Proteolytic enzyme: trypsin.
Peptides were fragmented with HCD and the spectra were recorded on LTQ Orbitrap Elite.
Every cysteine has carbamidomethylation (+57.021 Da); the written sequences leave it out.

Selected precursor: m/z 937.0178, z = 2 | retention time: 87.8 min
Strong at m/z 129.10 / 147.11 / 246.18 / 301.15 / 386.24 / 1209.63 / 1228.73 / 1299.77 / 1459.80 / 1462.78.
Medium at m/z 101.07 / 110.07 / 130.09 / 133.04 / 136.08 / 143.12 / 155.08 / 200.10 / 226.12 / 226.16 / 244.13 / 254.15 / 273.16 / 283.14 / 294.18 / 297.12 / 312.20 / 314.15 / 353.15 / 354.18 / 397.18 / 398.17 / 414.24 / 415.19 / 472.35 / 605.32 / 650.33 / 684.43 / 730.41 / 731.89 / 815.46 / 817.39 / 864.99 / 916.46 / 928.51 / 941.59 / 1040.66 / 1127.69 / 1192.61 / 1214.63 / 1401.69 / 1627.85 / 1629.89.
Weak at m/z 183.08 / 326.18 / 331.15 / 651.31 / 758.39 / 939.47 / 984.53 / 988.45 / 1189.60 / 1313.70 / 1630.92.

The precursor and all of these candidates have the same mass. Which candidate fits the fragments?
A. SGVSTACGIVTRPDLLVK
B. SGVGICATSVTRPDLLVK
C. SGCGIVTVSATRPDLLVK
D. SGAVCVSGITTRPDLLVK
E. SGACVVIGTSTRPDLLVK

Chosen: B (SGVGICATSVTRPDLLVK).

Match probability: 99%
Matched peaks: {"129.10": "y1-H2O", "130.09": "y1-NH3", "133.04": "immonium C(cam)", "147.11": "y1", "226.12": "b3-H2O", "244.13": "b3", "246.18": "y2", "273.16": "a4", "283.14": "b4-H2O", "301.15": "b4", "326.18": "int(PDL)", "331.15": "int(GIC)", "386.24": "a5", "414.24": "b5", "472.35": "y4", "684.43": "y6", "730.41": "y13(2+)", "815.46": "y15(2+)", "864.99": "y16(2+)", "928.51": "precursor-NH3(2+)", "941.59": "y8", "1040.66": "y9", "1127.69": "y10", "1189.60": "b12", "1228.73": "y11", "1299.77": "y12", "1401.69": "b14", "1459.80": "y13", "1627.85": "b16"}